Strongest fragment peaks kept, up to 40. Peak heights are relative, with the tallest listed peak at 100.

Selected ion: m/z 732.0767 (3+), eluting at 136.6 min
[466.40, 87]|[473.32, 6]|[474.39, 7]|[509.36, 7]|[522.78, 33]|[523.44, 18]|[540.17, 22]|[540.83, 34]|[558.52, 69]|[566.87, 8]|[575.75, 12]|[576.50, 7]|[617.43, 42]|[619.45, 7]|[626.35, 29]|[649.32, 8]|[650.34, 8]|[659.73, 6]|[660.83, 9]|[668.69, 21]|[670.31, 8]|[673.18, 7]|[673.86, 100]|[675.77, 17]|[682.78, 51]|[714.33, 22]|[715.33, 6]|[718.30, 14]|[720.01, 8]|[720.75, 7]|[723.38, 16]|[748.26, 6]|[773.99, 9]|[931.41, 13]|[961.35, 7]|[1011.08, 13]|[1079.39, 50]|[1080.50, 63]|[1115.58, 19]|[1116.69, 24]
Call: [+229.1629]-IEVVNM[+15.9949]LAPYAVFDIVR, probable
Elemental formula: C99[13C]4H165N22[15N]O27S; Error: +0.6 ppm; Explained intensity: 37%; Bond coverage: 6 of 16; From protein: Erlin-1 (Erlin1, Q91X78)
Peak labels:
649.32,y(5)
748.26,y(6)
1079.39,y(9)
540.17,y(9)^2
575.75,y(10)^2
670.31,b(4)
931.41,b(6)
466.40,b(6)^2
522.78,b(7)^2
1115.58,b(8)
558.52,b(8)^2
566.87,y(10)-H2O^2

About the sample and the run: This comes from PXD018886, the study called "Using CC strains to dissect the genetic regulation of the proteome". Species sampled: Mus musculus. Conditions of this sample: material: liver; strain: Collaborative Cross inbred strains (mixed); mixed: 10 Collaborative Cross mice of both sexes plus pooled reference channel. Cleavage enzyme: trypsin. Data were collected with CID fragmentation on Orbitrap Fusion Lumos. Fragment masses are of low resolution, good to about 0.5 m/z.